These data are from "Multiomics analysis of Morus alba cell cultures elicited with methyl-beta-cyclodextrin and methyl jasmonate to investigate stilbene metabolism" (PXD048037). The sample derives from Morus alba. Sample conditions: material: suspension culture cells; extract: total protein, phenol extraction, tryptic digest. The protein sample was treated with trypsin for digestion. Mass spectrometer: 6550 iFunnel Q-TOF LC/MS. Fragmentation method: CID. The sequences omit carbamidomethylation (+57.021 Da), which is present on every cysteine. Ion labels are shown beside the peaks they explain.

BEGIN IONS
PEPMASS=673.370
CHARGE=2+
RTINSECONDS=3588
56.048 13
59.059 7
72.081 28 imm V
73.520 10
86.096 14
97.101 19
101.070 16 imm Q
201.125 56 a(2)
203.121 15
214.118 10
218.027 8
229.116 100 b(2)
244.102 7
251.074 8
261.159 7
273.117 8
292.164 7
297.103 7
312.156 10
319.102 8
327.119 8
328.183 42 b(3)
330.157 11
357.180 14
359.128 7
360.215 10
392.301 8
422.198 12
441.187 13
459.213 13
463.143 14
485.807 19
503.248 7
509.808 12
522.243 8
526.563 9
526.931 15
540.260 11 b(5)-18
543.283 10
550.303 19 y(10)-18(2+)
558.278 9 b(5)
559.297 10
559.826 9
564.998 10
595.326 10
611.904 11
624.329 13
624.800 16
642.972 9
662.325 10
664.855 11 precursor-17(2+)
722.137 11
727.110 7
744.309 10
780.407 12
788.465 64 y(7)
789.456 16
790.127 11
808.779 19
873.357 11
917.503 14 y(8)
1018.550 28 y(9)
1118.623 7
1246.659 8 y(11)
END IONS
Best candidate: VEVTEPAQFVVK (probable, 90%)
Modifications: none; Molecular formula: C62H100N14O19; Calculated monoisotopic mass: 1344.7289 Da; Share of listed intensity explained: 43%; Bonds covered: 5 of 11; Protein: Single-stranded DNA binding protein Ssb-like OB fold domain-containing protein (L484_012156, W9R7A6); Protein positions: 120-131; Order not fixed by the main ion series: P6-K12